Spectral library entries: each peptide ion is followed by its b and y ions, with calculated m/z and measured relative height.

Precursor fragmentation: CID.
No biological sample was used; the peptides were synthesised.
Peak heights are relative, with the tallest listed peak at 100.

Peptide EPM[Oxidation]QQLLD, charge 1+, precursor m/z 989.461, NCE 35
488.2715/10 y4
502.1966/5 b4
616.3301/5 y5
630.2552/30 b5
743.3392/30 b6
763.3655/10 y6
856.4233/100 b7
860.4182/10 y7

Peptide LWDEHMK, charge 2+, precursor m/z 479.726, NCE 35
147.1128/1 y1
278.1533/7 y2
300.1707/25 b2
415.2122/10 y3
423.1842/13 y6++
544.2548/8 y4
659.2817/100 y5
681.2991/7 b5
812.3396/7 b6
845.3610/18 y6

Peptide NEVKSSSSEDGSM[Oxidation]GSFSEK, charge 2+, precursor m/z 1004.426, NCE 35
343.1612/28 b3
363.1874/6 y3
471.2562/6 b4
510.2558/9 y4
558.2882/12 b5
597.2878/6 y5
645.3203/6 b6
654.3093/19 y6
732.3522/6 b7
801.3447/22 y7
819.3843/6 b8
833.3491/31 y16++
882.8832/50 y17++
888.3768/6 y8
931.3732/6 b18++
945.3982/100 y9
947.4045/28 y18++
948.4269/16 b9
1060.4252/22 y10
1063.4539/69 b10
1189.4678/12 y11
1207.5073/3 b12
1276.4998/12 y12
1354.5427/6 b13
1363.5319/16 y13
1450.5638/22 y14
1537.5958/47 y15
1645.6647/3 b16
1665.6908/6 y16

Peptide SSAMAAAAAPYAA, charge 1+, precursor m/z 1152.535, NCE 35
421.2082/2 y4
448.1860/3 b5
492.2453/3 y5
519.2231/4 b6
590.2603/10 b7
634.3195/3 y7
661.2974/34 b8
705.3566/1 y8
732.3345/100 b9
829.3873/2 b10
992.4506/25 b11
1063.4877/72 b12